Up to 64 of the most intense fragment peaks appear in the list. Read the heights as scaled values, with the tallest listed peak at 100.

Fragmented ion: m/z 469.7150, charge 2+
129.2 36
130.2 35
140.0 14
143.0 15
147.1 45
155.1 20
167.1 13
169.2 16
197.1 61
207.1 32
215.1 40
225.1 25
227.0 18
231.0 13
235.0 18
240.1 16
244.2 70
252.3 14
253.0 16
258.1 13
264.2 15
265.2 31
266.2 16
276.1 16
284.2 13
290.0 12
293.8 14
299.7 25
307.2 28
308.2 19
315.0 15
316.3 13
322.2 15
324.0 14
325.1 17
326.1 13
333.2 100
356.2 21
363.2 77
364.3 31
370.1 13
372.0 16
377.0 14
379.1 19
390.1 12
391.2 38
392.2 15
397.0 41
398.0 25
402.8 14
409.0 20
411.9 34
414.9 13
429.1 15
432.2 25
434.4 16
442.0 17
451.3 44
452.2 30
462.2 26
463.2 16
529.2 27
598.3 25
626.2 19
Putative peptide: EIS(ph)PVGEK, near certain, 99%
Mods: phosphorylation on S3
Chemical formula: C37H64N9O17P
Bonds covered: 5 of 7
Interpreted peaks: 147.1 (y1), 215.1 (a2), 225.1 (b2-H2O), 265.2 (y5 2+), 276.1 (y2), 333.2 (y3), 432.2 (y4), 529.2 (y5), 598.3 (y6-H3PO4)

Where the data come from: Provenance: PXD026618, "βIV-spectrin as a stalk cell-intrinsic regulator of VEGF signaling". The sample derives from Mus musculus. Conditions of this sample: material: endothelial cells; extract: phosphopeptide enrichment, Fe-NTA. Instrument = Orbitrap Fusion Lumos. Fragments were measured at unit resolution, so match them within 0.5 m/z.